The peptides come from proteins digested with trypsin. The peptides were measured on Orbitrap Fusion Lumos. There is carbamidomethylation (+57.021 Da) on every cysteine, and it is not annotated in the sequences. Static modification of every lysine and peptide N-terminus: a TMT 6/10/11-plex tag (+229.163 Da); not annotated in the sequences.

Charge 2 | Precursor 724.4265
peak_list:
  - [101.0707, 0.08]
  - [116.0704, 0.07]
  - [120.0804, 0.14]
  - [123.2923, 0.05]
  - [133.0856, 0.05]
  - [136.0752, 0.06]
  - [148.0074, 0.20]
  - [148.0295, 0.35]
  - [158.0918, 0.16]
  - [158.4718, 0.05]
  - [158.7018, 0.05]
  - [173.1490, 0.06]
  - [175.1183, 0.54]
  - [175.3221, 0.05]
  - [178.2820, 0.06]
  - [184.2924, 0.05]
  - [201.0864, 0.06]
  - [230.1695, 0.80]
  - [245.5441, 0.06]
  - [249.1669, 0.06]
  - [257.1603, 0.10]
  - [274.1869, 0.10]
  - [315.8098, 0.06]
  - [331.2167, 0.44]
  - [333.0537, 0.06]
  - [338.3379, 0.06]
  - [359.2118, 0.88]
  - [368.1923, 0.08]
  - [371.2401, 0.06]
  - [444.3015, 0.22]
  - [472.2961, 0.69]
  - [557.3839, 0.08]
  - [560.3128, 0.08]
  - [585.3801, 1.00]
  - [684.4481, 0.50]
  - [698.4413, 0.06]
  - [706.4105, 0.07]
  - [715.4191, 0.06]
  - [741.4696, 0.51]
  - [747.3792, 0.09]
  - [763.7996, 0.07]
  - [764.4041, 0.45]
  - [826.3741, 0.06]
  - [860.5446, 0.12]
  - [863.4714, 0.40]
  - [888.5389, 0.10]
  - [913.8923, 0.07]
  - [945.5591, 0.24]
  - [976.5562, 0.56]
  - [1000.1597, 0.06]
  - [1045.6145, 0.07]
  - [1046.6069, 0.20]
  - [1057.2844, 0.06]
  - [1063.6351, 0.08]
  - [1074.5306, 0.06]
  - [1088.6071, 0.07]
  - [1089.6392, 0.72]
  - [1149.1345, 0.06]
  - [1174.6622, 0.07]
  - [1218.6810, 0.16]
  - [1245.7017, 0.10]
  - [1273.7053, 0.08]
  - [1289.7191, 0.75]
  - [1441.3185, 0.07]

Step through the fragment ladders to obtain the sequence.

Taking the precursor at m/z 724.4265 with its charge of 2+, we get a neutral mass of 1446.838 Da.

From the C-terminus, the y series, with water plus one proton (19.018) as its origin:
y1 175.1183: +156.1005 = R
y2 274.1869: +99.0686 = V
y? 560.3128: +286.1259 = a stretch of undetermined residues
y? 764.4041: +204.0913 = a gap, perhaps F + G
y? 863.4714: +99.0673 = V
y? 976.5562: +113.0848 = L/I
y? 1089.6392: +113.0830 = L/I
MH+ - last y ion: 358.21 = E with the terminal +229.16

b ions, from the N-terminus, starting at a proton (1.007):
b1 359.2118: +358.2045 = E with the terminal +229.16
b2 472.2961: +113.0843 = L/I
b3 585.3801: +113.0840 = L/I
b4 684.4481: +99.0680 = V
b5 741.4696: +57.0215 = G
b6 888.5389: +147.0693 = F
b7 945.5591: +57.0202 = G
b8 1046.6069: +101.0478 = T
b9 1174.6622: +128.0553 = Q
Delta (MH+ - H2O - last b): 255.17 = a gap, perhaps R + V

The peptide matched here is ELLVGFGTQVR; its mass is calculated as 1446.840 Da. Telling L from I takes more than these masses.

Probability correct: 99%
Peak labels:
b3	585.3801
b1	359.2118
cleaved tag	230.1695
y10	1089.6392
b2	472.2961
y9	976.5562
y1	175.1183
b5	741.4696
b4	684.4481
y7	764.4041
a1	331.2167
y8	863.4714
b7	945.5591
a2	444.3015
b8	1046.6069
y1-NH3	158.0918
imm(F)	120.0804
a6	860.5446
y2-NH3	257.1603
b6	888.5389
y2	274.1869
y7-NH3	747.3792
y5	560.3128
a3	557.3839
imm(Q)	101.0707
b9	1174.6622
p-H2O(2+)	715.4191